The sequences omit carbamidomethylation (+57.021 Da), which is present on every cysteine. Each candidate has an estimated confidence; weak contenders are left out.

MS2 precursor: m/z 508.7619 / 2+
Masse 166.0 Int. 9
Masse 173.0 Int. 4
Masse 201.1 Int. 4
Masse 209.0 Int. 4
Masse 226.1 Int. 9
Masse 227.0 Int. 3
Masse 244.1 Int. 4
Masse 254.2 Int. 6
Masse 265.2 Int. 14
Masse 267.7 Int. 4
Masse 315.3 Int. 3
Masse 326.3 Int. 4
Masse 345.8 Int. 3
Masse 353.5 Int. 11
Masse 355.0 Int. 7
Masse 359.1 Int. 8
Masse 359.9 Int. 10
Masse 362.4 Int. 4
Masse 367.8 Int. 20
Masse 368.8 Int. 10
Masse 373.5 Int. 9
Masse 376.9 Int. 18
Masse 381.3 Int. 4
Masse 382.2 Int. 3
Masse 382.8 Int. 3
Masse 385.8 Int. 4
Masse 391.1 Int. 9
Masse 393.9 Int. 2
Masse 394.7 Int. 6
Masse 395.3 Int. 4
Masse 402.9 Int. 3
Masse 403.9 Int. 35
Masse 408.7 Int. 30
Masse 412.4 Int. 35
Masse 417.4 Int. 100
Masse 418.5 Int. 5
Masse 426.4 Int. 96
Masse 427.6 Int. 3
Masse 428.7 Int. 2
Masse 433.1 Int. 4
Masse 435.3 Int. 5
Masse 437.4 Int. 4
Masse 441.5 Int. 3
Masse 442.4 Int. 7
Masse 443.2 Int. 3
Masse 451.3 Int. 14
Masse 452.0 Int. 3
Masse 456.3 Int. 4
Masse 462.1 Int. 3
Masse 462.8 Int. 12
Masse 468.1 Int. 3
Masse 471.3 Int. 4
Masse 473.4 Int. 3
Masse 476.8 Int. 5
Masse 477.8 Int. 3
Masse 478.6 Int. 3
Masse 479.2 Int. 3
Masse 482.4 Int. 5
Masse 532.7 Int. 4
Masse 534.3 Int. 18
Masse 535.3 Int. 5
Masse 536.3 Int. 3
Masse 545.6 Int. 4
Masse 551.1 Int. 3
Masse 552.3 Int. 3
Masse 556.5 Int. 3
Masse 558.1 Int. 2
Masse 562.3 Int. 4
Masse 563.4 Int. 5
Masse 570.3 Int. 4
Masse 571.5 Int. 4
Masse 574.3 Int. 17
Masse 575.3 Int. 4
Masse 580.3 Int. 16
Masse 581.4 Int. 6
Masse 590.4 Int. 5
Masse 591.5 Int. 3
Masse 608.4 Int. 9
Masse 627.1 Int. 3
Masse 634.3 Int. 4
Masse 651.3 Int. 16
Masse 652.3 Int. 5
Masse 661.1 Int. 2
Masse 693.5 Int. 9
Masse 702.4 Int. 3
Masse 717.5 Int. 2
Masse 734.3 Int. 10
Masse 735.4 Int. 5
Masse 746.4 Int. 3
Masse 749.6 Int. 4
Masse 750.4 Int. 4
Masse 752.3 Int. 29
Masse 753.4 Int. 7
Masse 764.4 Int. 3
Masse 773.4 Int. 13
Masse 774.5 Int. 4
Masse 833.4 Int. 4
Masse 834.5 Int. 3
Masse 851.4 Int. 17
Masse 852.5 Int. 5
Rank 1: DKAQHATVF, 99%
Formula: C45H69N13O14; Theoretical neutral mass: 1015.5087 Da; Precursor error: +0.5 ppm; Explained intensity: 48%; Backbone bonds with an ion: 8 of 8; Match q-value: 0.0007; Order not fixed by the main ion series: none
Annotation:
| m/z | ion |
|---|---|
| 166.0 | y1 +F |
| 265.2 | y2 +V |
| 574.3 | y5 +HAT |
| 702.4 | y6 +Q |
| 773.4 | y7 +A |
| 451.3 | y8(2+) +K |
| 244.1 | b2 +DK |
| 580.3 | b5 +AQH |
| 651.3 | b6 +A |
| 752.3 | b7 +T |
| 376.9 | b7(2+) |
| 851.4 | b8 +V |
| 426.4 | b8(2+) |
| 226.1 | b2-H2O |
| 562.3 | b5-H2O |
| 634.3 | b6-NH3 |
| 734.3 | b7-H2O |
| 417.4 | b8-H2O(2+) |
| 575.3 | y5 iso1 |
| 581.4 | b5 iso1 |
| 652.3 | b6 iso1 |
| 753.4 | b7 iso1 |
| 774.5 | y7 iso1 |
| 852.5 | b8 iso1 |

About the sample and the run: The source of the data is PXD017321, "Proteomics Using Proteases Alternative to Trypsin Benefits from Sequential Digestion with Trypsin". Organism(s): Schizosaccharomyces pombe OY26. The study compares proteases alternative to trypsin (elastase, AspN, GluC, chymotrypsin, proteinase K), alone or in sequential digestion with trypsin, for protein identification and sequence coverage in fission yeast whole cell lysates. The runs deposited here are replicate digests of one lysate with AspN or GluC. Experimental condition: strain: oy26; material: whole cell lysate; extract: in-gel digest with AspN. Proteolysis: Asp-N. The instrument in this experiment was LTQ Orbitrap Elite; ions were fragmented by CID. The fragment scans are low resolution (about ±0.5 m/z).